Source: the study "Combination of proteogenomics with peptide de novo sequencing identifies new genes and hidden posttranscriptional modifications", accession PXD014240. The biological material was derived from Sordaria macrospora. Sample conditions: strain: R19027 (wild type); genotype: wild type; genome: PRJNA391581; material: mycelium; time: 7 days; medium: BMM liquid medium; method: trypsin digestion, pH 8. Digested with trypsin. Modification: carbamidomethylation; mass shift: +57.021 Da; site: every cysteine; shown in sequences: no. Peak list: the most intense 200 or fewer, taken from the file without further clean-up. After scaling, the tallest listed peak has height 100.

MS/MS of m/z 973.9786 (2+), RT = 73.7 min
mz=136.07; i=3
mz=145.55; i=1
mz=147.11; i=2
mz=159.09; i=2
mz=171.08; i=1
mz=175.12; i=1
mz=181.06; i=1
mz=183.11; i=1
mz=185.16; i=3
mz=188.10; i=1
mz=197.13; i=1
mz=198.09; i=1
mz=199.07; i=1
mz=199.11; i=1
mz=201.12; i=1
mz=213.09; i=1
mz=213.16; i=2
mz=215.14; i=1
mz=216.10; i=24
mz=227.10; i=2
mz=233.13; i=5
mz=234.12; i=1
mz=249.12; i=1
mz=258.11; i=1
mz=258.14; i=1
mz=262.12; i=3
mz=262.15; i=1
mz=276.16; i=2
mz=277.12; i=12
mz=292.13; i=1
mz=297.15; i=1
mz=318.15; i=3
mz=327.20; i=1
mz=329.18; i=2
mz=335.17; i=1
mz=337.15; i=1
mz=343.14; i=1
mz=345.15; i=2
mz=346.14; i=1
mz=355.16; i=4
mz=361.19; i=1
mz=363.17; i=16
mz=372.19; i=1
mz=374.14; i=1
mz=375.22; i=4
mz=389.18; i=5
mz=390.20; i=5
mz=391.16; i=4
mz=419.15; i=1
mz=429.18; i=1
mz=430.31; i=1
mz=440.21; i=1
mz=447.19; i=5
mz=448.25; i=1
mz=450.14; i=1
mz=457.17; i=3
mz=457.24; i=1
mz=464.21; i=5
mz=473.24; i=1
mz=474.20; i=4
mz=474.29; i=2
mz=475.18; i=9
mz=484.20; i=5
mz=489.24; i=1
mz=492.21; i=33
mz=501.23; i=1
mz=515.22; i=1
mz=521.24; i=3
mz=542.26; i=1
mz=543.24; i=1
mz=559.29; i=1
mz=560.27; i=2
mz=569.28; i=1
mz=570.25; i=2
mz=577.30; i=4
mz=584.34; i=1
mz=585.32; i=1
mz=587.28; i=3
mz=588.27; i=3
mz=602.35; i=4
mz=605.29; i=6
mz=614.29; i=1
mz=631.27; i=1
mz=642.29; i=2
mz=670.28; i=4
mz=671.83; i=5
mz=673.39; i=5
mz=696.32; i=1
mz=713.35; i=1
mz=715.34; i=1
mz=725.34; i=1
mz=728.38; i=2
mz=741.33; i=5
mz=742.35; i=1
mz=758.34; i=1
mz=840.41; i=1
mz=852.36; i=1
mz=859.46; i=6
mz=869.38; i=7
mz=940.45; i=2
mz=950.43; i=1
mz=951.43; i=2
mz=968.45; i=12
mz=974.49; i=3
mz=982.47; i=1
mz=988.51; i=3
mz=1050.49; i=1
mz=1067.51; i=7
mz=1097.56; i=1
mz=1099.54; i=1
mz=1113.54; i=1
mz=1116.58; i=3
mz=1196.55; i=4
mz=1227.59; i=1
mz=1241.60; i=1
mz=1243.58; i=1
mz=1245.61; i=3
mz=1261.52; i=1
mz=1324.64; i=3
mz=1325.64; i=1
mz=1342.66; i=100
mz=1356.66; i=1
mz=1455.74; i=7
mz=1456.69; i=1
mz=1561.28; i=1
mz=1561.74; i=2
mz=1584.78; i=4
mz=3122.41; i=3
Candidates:
  TNFEIPEQQ(+0.98)WAQVVEK, 0.98
Mods: deamidation on Q9
Calculated mass: 1945.9422 Da
Matched intensity: 71%
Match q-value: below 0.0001
Protein match: alcohol dehydrogenase (SMACR_02442, A0A8S8ZTK0)
Position in protein: 2-17
Order taken from the database: T1-N2
Matched peaks:
| m/z | ion |
|---|---|
| 147.11 | y1 |
| 159.09 | immonium W |
| 188.10 | a2 |
| 198.09 | b2-H2O |
| 199.07 | b2-NH3 |
| 199.11 | internal PE-CO |
| 216.10 | b2 |
| 227.10 | internal PE |
| 234.12 | internal NF-CO |
| 249.12 | internal FE-CO |
| 258.11 | internal EQ |
| 258.14 | y2-H2O |
| 262.12 | internal NF |
| 276.16 | y2 |
| 277.12 | internal FE |
| 327.20 | internal QVV |
| 335.17 | a3 |
| 337.15 | internal PEQ-H2O |
| 346.14 | b3-NH3 |
| 355.16 | internal PEQ |
| 363.17 | b3 |
| 372.19 | internal FEI-H2O |
| 375.22 | y3 |
| 390.20 | internal FEI |
| 464.21 | a4 |
| 474.20 | b4-H2O |
| 474.29 | y4 |
| 475.18 | b4-NH3 |
| 484.20 | internal PEQQ(+0.98) |
| 492.21 | b4 |
| 515.22 | internal QQ(+0.98)WA |
| 577.30 | a5 |
| 584.34 | y5-H2O |
| 585.32 | y5-NH3 |
| 587.28 | b5-H2O |
| 588.27 | b5-NH3 |
| 602.35 | y5 |
| 605.29 | b5 |
| 670.28 | internal PEQQ(+0.98)W |
| 671.83 | y11++ |
| 673.39 | y6 |
| 728.38 | y12++ |
| 859.46 | y7 |
| 988.51 | y8 |
| 1099.54 | y9-NH3 |
| 1116.58 | y9 |
| 1227.59 | y10-H2O |
| 1245.61 | y10 |
| 1324.64 | y11-H2O |
| 1325.64 | y11-H2O M+1 |
| 1342.66 | y11 |
| 1455.74 | y12 |
| 1584.78 | y13 |